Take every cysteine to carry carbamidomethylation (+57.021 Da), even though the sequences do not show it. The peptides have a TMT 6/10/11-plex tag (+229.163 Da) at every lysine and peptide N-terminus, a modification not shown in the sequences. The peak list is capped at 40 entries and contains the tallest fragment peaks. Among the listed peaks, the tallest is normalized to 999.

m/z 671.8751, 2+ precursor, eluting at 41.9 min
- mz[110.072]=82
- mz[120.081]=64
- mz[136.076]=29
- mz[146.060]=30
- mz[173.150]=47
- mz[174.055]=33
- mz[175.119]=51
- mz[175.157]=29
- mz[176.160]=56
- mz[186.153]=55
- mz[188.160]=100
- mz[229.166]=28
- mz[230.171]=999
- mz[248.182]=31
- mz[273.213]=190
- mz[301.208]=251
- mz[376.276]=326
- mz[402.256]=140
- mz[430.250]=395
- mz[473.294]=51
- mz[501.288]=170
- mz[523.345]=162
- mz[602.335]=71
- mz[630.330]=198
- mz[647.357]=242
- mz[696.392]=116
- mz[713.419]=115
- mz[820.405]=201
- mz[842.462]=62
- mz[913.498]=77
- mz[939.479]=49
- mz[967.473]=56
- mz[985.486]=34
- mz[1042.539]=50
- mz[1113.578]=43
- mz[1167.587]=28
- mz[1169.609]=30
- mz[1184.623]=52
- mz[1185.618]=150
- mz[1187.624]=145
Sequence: AEAEW(kyn)FK
Probability correct: 90%
Mods: oxidation to kynurenine on W5
Calculated mass: 1341.7334 Da
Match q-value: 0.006
From protein: Titin (Ttn, A2ASS6)
Protein positions: 14818-14824
Organism: Mus musculus
Peak assignments: {"y1": 376.276, "y2": 523.345, "y3": 713.419, "y4": 842.462, "y5": 913.498, "y6": 1042.539, "b1": 301.208, "b2": 430.250, "b3": 501.288, "b4": 630.330, "b5": 820.405, "b6": 967.473, "y3-17": 696.392, "a1": 273.213, "a2": 402.256, "a3": 473.294, "a4": 602.335, "a6": 939.479, "immonium F": 120.081, "tag ion": 230.171}

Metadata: Biological source: Mus musculus. Proteolytic enzyme: trypsin. Recorded with HCD fragmentation (instrument: Q Exactive).